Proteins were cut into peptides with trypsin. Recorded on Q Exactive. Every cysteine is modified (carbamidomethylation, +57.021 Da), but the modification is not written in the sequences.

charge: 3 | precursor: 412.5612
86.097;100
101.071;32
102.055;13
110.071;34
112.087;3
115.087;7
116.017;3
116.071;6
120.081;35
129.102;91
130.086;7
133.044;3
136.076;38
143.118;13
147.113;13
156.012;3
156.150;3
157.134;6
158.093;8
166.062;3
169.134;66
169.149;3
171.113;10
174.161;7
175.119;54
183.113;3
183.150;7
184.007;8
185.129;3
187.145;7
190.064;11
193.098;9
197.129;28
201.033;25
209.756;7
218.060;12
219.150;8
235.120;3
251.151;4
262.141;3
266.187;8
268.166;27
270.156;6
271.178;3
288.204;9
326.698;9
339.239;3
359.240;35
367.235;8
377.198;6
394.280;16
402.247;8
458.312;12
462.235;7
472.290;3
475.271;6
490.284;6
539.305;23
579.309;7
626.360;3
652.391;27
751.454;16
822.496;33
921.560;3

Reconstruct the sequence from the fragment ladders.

The precursor sits at m/z 412.5612 with charge 3+, so the neutral mass is 1234.662 Da.

y ladder, starting at 19.018 for water plus a proton, read from the C-terminus:
y1 175.119: +156.101 = R
y2 288.204: +113.085 = L/I
y3 402.247: +114.043 = N
y4 539.305: +137.058 = H
y5 652.391: +113.086 = L/I
y6 751.454: +99.063 = V
y7 822.496: +71.042 = A
y8 921.560: +99.064 = V
Between the last y ion and the whole peptide (MH+): 314.11 = residues left unassigned

Combined: <314.11>VAVLHNLR. These steps give only the mass of each gap. Any L could be I.

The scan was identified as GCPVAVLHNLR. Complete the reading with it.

314.11: GC(cam)P, 314.105 by calculation
Total: 1234.660 Da calculated, 1234.662 Da from the precursor.

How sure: secure, 99%
Peak annotations: immonium L/I (86.10), immonium H (110.07), immonium R-NH3 (112.09), immonium C(cam) (133.04), y1-NH3 (158.09), y1 (175.12), a2 (190.06), b2 (218.06), internal PVA (268.17), y4++ (270.16), y2-NH3 (271.18), y2 (288.20), y5++ (326.70), internal PVAV (367.24), y3 (402.25), y4 (539.31), y5 (652.39), y6 (751.45), y7 (822.50), y8 (921.56)